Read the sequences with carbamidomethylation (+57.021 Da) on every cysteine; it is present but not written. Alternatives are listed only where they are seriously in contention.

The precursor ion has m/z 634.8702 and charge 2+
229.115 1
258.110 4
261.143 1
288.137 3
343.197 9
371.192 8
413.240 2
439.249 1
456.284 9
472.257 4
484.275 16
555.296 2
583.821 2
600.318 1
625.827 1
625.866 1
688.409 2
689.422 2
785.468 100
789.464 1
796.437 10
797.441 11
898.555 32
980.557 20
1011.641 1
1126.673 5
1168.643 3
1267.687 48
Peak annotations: y4+ = 688.409, y5+ +P = 785.468, y6+ +L = 898.555, y7+ +I = 1011.641, y8+ +D = 1126.673, b3+ +AAD = 258.110, b4+ +I = 371.192, b5+ +L = 484.275, a4+ = 343.197, a5+ = 456.284, precursor-H2O++ = 625.866, internal ADIL = 413.240
Potential peptides:
1. AADILPK[+86.0368]WLR | strong, 90%
PTMs: hydroxyisobutyrylation on K7; Chemical formula: C60H97N15O15; Theoretical neutral mass: 1267.7289 Da; Mass error: -2.4 ppm; Explained intensity: 63%; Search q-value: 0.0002; From protein: Heat shock protein 75 kDa, mitochondrial (Trap1, Q9CQN1); Position in protein: 378-387; Species: Mus musculus; Stretches of unproven order: K7-R10

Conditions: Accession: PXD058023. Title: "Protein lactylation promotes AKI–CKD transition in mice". In terms of species, the sample is from Mus musculus. Sample details: material: kidney. Protease used: trypsin. Measurements were performed with timsTOF Pro as the instrument. The peak lists were processed by MaxQuant, which moves fragments of known charge to their 1+ m/z.